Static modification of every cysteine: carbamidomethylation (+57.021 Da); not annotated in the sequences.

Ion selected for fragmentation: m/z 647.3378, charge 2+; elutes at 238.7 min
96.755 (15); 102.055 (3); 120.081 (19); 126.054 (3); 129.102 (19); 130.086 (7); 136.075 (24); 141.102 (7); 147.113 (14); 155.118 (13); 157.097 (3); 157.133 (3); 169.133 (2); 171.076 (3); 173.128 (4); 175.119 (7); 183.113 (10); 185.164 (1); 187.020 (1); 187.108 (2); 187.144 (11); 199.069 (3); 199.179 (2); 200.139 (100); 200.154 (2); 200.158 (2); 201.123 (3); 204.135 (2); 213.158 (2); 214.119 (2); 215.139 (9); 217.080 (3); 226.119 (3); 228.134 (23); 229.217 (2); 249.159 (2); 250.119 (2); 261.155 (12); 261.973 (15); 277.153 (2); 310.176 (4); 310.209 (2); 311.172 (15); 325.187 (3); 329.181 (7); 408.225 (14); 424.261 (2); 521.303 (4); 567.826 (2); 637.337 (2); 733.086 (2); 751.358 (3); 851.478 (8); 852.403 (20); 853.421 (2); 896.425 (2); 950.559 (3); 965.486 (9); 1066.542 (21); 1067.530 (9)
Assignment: NITLTDDIFGGK
Conf.: very high, 99%
Also possible: none
Modifications: none; Molecular formula: C57H92N14O20; Theoretical neutral mass: 1292.6612 Da; Error: -0.1 ppm; Intensity explained: 64%; Cleavages seen: 9 of 11; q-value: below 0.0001; Observed mass: 1292.661 Da
Fragment annotation: a2 = 200.139, b2 = 228.134, y10 = 1066.542, y8 = 852.403, y1-H2O = 129.102, imm. F = 120.081, b3-H2O = 311.172, y4 = 408.225, y1 = 147.113, y3 = 261.155, internal IT-CO = 187.144, y9 = 965.486, internal IT = 215.139, b3 = 329.181, y1-NH3 = 130.086, y5 = 521.303, y7 = 751.358, internal TD = 217.080, internal TD-H2O = 199.069, y2 = 204.135, b4-H2O = 424.261, y2-NH3 = 187.108

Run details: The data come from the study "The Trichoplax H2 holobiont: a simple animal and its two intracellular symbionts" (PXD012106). Sampled organism(s): Trichoplax sp. H2. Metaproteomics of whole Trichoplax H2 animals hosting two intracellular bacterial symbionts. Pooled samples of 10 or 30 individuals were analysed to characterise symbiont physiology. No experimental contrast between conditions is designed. Sample details: material: whole animals. Digestion protease: trypsin. The instrument was Q Exactive, and the fragmentation method was HCD.